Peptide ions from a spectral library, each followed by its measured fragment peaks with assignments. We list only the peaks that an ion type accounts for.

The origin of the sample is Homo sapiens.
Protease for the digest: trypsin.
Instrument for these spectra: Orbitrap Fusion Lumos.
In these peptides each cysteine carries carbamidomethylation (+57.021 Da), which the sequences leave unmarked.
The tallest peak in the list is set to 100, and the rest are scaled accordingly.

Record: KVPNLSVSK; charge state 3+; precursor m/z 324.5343
(101.108 5%) [a(1)]; (129.103 82%) [y(1)-H2O]; (130.087 18%) [y(1)-NH3]; (147.113 33%) [y(1)];
(159.113 27%) [internal-SV-CO]; (184.109 8%) [internal-PN-CO]; (187.109 12%) [internal-SV]; (210.161 9%) [b(2)-H2O];
(211.145 4%) [b(2)-NH3]; (212.104 74%) [internal-PN]; (216.135 22%) [y(2)-H2O]; (217.118 4%) [y(2)-NH3];
(228.172 16%) [b(2)]; (234.146 100%) [y(2)]; (308.199 4%) [b(3)-NH3]; (311.173 4%) [internal-VPN];
(333.215 28%) [y(3)]; (402.237 3%) [y(4)-H2O]; (411.274 4%) [a(4)]; (420.248 35%) [y(4)];
(439.269 27%) [b(4)]; (535.328 3%) [b(5)-NH3]
How sure: 99%